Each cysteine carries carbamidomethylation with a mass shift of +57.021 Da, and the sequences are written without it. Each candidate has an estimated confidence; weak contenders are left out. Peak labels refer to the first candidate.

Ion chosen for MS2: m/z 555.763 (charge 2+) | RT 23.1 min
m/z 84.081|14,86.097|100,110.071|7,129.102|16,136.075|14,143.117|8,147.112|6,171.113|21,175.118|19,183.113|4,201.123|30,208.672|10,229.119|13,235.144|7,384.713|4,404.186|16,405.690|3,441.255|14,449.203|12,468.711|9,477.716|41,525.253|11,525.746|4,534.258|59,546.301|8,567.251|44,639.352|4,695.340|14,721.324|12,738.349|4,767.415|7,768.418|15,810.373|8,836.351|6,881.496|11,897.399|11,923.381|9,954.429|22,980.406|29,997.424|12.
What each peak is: no assignments
ID: not identified
Observed mass: 1109.511 Da

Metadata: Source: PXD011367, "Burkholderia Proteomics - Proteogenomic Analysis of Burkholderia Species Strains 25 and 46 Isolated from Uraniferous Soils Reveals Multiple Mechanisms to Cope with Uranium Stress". Sample origin: Burkholderia sp. H5.7(2011). Sample details: strain: SRS-46; genome: SAMN08567954; material: cells; treatment: uranyl nitrate; dose: 1000 µM uranium; time: 1 day; medium: 4 M medium with 0.04% yeast extract. Digest: trypsin. The experiment used Q Exactive as its mass spectrometer.